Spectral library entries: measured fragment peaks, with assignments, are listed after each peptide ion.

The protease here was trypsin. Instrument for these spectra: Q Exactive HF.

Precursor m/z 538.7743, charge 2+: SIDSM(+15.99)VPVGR
101.071: 1%
120.081: 7%
128.107: 3%
129.102: 12% "internal-VG-CO"
136.075: 5%
143.118: 5%
147.112: 4%
157.096: 3% "internal-VG"
158.092: 2% "y1-NH3"
159.076: 1%
167.055: 1%
169.133: 1% "internal-VP-CO"
171.076: 1%
171.112: 4%
173.128: 100% "a2"
175.118: 12% "y1"
183.112: 1% "b2-H2O"
187.108: 1%
189.086: 2%
191.117: 2%
197.128: 2% "internal-VP"
201.123: 20% "b2"
203.066: 1% "internal-DS"
214.394: 4%
215.138: 2%
217.081: 2%
229.118: 3% "internal-ID"
232.140: 5% "y2"
235.074: 4% "internal-SM(+15.99)"
240.133: 8%
244.092: 1%
246.155: 1%
258.144: 5%
272.171: 1%
280.128: 1%
288.201: 1%
298.139: 1% "b3-H2O"
299.061: 6%
301.058: 6%
303.339: 1%
311.206: 1%
316.149: 7% "b3"
332.091: 5% "internal-DSM(+15.99)-H2O"
334.143: 1% "internal-SM(+15.99)V"
339.202: 1%
350.100: 7% "internal-DSM(+15.99)"
368.228: 1%
385.169: 1% "b4-H2O"
403.181: 3% "b4"
411.233: 4% "y4-NH3"
417.033: 3%
428.260: 54% "y4"
446.269: 1%
449.169: 1% "internal-DSM(+15.99)V"
506.774: 2% "p-CH4SO++"
527.328: 17% "y5"
532.206: 4% "b5-H2O"
550.216: 1% "b5"
610.364: 4% "y6-CH4SO"
657.366: 10%
674.364: 5% "y6"
697.397: 12% "y7-CH4SO"
721.364: 14%
756.434: 2%
761.395: 14% "y7"
794.413: 1%
806.403: 4%
812.423: 33% "y8-CH4SO"
820.427: 2%
857.480: 3%
858.413: 3% "y8-H2O"
860.483: 1%
876.421: 36% "y8"
905.471: 3%
921.481: 1%
976.509: 2%
How sure: firm, 99%

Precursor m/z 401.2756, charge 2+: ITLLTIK
120.081: 8%
125.107: 2%
129.102: 12% "y1-H2O"
130.086: 9% "y1-NH3"
142.122: 28%
147.112: 30% "y1"
152.107: 8%
158.464: 2%
169.133: 9%
175.118: 11%
187.143: 70% "a2"
197.128: 15% "b2-H2O"
199.180: 9% "internal-LL-CO"
215.138: 49% "b2"
227.174: 16% "internal-LL"
242.185: 3% "y2-H2O"
260.196: 29% "y2"
267.124: 2%
298.175: 2%
303.333: 7%
310.211: 30% "b3-H2O"
317.217: 2%
328.222: 30% "b3"
361.243: 47% "y3"
393.248: 3%
411.258: 30%
413.313: 2%
418.992: 6%
421.243: 2%
423.295: 7% "b4-H2O"
429.268: 17% "internal-TLLT"
456.316: 8% "y4-H2O"
474.327: 30% "y4"
489.707: 2%
496.347: 3%
506.331: 6%
524.343: 10% "b5-H2O"
569.399: 5% "y5-H2O"
587.410: 69% "y5"
670.448: 9% "y6-H2O"
688.457: 100% "y6"
698.441: 8%
How sure: firm, 98%

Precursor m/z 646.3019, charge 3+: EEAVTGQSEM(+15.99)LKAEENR
129.102: 23%
136.075: 6%
143.118: 26% "internal-AV-CO"
147.113: 20%
159.076: 6% "internal-TG"
171.112: 7% "internal-AV"
173.128: 12% "internal-VT-CO"
175.119: 30% "y1"
185.165: 7%
195.077: 11%
201.087: 6% "internal-EA"
201.123: 31% "internal-VT"
213.087: 22%
214.118: 7%
215.102: 26%
215.139: 9%
216.097: 8% "internal-QS"
218.149: 7%
230.114: 7%
231.097: 35% "a2"
240.133: 7% "internal-VTG-H2O"
241.082: 34% "b2-H2O"
245.076: 9%
258.145: 8% "internal-VTG"
259.092: 48% "b2"
284.124: 22%
285.154: 7%
289.162: 31% "y2"
304.160: 7%
312.119: 46% "b3-H2O"
330.129: 33% "b3"
331.209: 27%
383.192: 38%
411.187: 6% "b4-H2O"
418.203: 6% "y3"
484.197: 6%
512.236: 9% "b5-H2O"
547.247: 9% "y4"
579.787: 7% "y10-CH4SO++"
611.787: 29% "y10++"
618.282: 45% "y5"
629.347: 7%
667.310: 8% "y11-NH3++"
672.331: 36% "y12-CH4SO++"
704.329: 64% "y12++"
722.852: 86% "y13-CH4SO++"
745.850: 7% "y13-H2O++"
746.382: 17% "y6"
754.852: 100% "y13++"
772.390: 21% "y14-CH4SO++"
795.380: 7% "y14-H2O++"
804.385: 11% "y14++"
807.906: 9% "y15-CH4SO++"
839.906: 20% "y15++"
1158.566: 7% "y10-CH4SO"
How sure: firm, 99%